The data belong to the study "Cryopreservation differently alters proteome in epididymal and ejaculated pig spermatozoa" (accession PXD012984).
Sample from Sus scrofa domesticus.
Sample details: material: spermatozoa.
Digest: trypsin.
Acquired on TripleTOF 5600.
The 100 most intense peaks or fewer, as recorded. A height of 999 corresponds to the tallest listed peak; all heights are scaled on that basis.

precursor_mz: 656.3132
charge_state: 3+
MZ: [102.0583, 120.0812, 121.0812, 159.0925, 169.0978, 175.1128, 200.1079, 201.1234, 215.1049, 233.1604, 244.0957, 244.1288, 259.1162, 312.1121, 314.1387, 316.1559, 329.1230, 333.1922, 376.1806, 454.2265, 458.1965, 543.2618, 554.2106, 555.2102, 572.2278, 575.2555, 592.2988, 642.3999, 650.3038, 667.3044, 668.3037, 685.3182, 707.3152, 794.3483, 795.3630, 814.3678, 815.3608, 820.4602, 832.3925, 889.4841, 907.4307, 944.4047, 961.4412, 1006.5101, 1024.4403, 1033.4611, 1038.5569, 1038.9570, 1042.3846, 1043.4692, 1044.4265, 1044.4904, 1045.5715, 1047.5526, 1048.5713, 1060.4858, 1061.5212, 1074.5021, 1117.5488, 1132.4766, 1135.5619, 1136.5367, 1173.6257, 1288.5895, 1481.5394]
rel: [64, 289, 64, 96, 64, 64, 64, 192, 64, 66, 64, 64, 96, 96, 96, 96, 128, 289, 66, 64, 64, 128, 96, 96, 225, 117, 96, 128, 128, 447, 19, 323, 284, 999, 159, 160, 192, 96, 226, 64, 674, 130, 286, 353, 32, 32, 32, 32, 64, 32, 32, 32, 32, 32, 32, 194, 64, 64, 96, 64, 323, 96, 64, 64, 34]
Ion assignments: 120.0812 imm F, 159.0925 imm W, 201.1234 internal-LS, 244.0957 internal-DQ, 333.1922 y2, 454.2265 y7++, 458.1965 b4, 554.2106 b5-H2O, 555.2102 b5-NH3, 572.2278 b5, 575.2555 y4-NH3, 592.2988 y4, 650.3038 p-H2O+++, 667.3044 b6-H2O, 668.3037 b6-H2O M+1, 685.3182 b6, 707.3152 y5, 794.3483 y6, 814.3678 b7-H2O, 815.3608 b7-NH3, 832.3925 b7, 907.4307 y7, 944.4047 b8-NH3, 961.4412 b8, 1006.5101 y8, 1043.4692 b9-NH3, 1060.4858 b9, 1117.5488 y9-H2O, 1135.5619 y9
Proposed peptide: EEAQNLFEVLSDQMWK, probability 0.99
Chemical formula: C87H131N21O29S
Calculated mass: 1965.9142 Da
Error: +1.8 ppm
Matched intensity: 73%
Backbone bonds with an ion: 10 of 15
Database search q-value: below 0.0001
Precursor neutral mass: 1965.918 Da
Order not shown by the fragments: E1-Q4, Q13-M14, W15-K16